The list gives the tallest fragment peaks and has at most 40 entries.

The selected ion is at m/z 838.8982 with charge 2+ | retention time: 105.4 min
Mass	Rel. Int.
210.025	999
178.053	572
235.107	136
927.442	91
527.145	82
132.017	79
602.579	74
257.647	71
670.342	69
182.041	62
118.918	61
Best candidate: SFVGMEVQEAMVGHR - uncertain, 60%
Precursor neutral mass: 1675.782 Da
Matched peaks:
  235.107 b2
  927.442 y8
  670.342 y6

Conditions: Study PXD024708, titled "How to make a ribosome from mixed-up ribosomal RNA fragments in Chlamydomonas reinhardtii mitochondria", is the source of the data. The sample was taken from Chlamydomonas reinhardtii. Proteins were proteolysed with trypsin. The instrument used was Q Exactive.